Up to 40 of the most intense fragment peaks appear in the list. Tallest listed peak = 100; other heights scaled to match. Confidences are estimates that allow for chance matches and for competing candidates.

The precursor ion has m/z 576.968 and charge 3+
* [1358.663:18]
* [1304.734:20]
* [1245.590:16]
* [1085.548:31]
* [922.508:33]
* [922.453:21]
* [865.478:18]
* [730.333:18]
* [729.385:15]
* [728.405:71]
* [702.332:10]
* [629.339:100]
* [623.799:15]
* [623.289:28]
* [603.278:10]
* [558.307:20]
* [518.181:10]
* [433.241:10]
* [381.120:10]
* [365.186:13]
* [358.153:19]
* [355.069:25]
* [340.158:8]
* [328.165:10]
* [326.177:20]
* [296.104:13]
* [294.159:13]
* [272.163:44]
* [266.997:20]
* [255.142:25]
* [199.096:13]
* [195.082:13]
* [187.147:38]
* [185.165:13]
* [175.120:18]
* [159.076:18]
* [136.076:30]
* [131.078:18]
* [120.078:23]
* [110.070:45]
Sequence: SALVLC[Carbamidomethyl]YGHVASQAPR (very strong, 99%)
Monoisotopic mass: 1727.8777 Da | Backbone bonds with an ion: 11 of 15 | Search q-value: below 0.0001 | Protein: Maestro heat like repeat family member 1 (MROH1, A0A5F9DF50) | Protein positions: 650-665 | Order not fixed by the main ion series: S1-A2, S12-P15
Fragment annotation: 175.120 y1, 558.307 y5, 629.339 y6, 728.405 y7, 865.478 y8, 433.241 y8++, 922.508 y9, 1085.548 y10, 1245.590 y11, 623.289 y11++, 1358.663 y12, 729.385 y13++, 159.076 b2, 272.163 b3, 255.142 y2-NH3, 326.177 y3-NH3, 294.159 internal GHV, 358.153 internal YGH, 518.181 internal C[Carbamidomethyl]YGH, 110.070 imm. H, 136.076 imm. Y

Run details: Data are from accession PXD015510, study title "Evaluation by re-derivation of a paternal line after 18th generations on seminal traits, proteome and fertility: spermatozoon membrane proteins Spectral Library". The material is from Oryctolagus cuniculus cuniculus. Experimental condition: strain: paternal line R; material: spermatozoa. Proteins were digested with trypsin. Instrument | TripleTOF 5600.